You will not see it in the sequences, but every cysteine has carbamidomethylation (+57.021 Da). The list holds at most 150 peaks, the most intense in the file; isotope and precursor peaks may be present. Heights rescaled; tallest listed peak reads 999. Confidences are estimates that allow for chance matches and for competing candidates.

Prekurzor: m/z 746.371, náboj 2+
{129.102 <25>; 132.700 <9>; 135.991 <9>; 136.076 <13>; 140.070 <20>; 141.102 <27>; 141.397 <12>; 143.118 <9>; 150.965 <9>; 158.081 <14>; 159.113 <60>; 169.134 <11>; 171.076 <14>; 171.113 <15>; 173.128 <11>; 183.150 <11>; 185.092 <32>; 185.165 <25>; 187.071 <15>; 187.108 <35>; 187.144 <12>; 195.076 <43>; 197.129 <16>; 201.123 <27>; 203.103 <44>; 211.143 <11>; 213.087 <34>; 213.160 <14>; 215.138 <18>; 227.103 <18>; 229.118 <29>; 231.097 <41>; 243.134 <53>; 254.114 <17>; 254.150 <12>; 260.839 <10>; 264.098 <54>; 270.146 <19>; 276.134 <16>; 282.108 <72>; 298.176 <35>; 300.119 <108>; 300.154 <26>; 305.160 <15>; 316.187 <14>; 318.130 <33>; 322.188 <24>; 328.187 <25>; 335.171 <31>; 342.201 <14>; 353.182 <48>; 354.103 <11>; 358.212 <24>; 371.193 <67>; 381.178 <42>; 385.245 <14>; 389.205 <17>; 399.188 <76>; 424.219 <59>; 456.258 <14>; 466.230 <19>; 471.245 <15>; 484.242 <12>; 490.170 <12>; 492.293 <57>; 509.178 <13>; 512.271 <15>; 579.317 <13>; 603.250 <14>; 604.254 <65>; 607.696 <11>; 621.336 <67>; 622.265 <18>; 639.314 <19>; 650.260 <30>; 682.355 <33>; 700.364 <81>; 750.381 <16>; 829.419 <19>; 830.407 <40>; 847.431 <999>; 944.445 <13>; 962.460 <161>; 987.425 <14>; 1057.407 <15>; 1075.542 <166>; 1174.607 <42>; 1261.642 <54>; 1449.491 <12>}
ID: ETSVLDPEEGIRF
Match confidence: 99%
Alternatives: none
PTMs: none; Theoretical neutral mass: 1490.7253 Da; Bonds covered: 9 of 12; Source protein: Probable citrate synthase, mitochondrial (cts-1, P34575); Specificity: one end was not made by the enzyme; Order taken from the database: E1-T2, G10-I11, R12-F13
Ion assignments:
- internal GI-CO, 143.118
- internal SV-CO, 159.113
- internal GI, 171.113
- internal VL-CO, 185.165
- internal EG, 187.071
- internal SV, 187.108
- internal LD-CO, 201.123
- a2, 203.103
- b2-H2O, 213.087
- internal VL, 213.160
- internal PE, 227.103
- internal LD, 229.118
- b2, 231.097
- b3-H2O, 300.119
- internal EGI, 300.154
- y2-NH3, 305.160
- b3, 318.130
- y2, 322.188
- internal VLD, 328.187
- b4-H2O, 399.188
- y7++, 424.219
- internal EGIR, 456.258
- y4, 492.293
- b5-H2O, 512.271
- y5, 621.336
- internal PEEGIR, 682.355
- y6, 750.381
- y7-H2O, 829.419
- y7-NH3, 830.407
- y7, 847.431
- y8-H2O, 944.445
- y8, 962.460
- y9, 1075.542
- y10, 1174.607
- y11, 1261.642

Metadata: Material from Caenorhabditis elegans was analysed. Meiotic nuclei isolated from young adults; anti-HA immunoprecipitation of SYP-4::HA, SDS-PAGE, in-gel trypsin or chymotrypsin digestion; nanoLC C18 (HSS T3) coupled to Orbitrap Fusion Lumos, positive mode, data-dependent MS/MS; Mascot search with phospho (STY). Experimental condition: strain: syp-4::ha(ie29); gfp::cosa-1(meIs8); genotype: HA-tagged SYP-4, GFP-tagged COSA-1; material: meiotic nuclei from germline; time: young adult (48 hours after L1); medium: peptone-enriched nematode growth medium with E. coli OP50; treatment: bait: anti-HA antibody (SYP-4::HA); extract: anti-HA immunoprecipitation, in-gel digestion. Proteins were cut into peptides with chymotrypsin.